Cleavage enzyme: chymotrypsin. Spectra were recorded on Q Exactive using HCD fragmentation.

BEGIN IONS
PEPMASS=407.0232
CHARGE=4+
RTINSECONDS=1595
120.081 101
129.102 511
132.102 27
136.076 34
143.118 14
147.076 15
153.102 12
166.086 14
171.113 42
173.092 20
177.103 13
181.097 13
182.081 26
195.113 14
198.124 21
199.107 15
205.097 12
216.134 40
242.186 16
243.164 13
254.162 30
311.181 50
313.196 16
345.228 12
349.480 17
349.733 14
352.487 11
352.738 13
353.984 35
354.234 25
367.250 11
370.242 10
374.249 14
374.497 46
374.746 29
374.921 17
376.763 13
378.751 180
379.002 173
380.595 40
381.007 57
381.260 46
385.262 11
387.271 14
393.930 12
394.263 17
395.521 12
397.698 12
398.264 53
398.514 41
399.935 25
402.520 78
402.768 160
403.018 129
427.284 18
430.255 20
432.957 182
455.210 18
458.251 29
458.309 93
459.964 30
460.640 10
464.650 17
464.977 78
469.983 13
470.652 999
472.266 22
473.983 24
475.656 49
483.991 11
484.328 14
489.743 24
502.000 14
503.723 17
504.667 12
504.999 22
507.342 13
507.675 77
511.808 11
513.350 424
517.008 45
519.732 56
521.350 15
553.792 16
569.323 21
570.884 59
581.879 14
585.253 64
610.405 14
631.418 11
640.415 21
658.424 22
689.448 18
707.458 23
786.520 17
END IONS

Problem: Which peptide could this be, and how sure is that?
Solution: {"SKIRVVRKSIARVL": 0.99}

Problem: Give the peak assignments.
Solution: 132.102 y1 | 198.124 b2-H2O | 199.107 b2-NH3 | 216.134 b2 | 242.186 KI internal | 243.164 b4 2+ | 370.242 y3-NH3 | 385.262 y13 4+ | 387.271 y3 | 402.520 precursor-H2O 4+ | 402.768 precursor-NH3 4+ | 403.018 precursor-NH3 4+ iso1 | 432.957 y11 3+ | 458.309 y4 | 470.652 y12 3+ | 484.328 b8 2+ | 513.350 y13 3+ | 521.350 y9 2+ | 570.884 y10 2+ | 640.415 y6-H2O | 658.424 y6 | 689.448 b12-NH3 2+ | 786.520 y7